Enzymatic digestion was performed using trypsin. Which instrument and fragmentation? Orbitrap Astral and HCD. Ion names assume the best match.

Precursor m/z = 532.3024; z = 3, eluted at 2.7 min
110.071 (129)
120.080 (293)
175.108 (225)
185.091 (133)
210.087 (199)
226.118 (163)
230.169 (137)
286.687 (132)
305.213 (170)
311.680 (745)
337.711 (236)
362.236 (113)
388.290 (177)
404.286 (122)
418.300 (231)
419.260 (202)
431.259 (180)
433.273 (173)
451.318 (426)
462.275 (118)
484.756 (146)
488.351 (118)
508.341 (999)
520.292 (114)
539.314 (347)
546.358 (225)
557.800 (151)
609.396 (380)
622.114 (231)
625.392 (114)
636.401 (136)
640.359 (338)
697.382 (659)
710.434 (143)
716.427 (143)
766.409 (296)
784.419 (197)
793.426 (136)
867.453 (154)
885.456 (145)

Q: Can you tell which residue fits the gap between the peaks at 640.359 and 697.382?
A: Between the peaks lies a gap of 57.023, matching glycine (G), for which the residue mass is 57.021.

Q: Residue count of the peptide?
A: Its length is 10 residues.

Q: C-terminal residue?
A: Residue: lysine (K).

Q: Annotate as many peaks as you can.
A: y1 (451.318), y2 (508.341), y3 (609.396), y4 (710.434), b2 (539.314), b3 (640.359), b4 (697.382), b5 (784.419), b6 (885.456), b5-H2O (766.409), b6-H2O (867.453), immonium F (120.080), whole tag (305.213)

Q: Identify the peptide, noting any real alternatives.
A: (+304.21)-SFTGSTTTGK(+304.21) (0.99)

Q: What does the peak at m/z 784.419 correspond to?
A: The signal at m/z 784.419 corresponds to b5, namely the first 5 residues (SFTGS), charge 1+.

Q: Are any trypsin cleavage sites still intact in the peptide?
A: None.

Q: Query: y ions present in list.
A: y1, y2, y3 and y4.

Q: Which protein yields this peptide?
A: Succinate-semialdehyde dehydrogenase, mitochondrial (ALDH5A1, P51649), residues 281 to 290.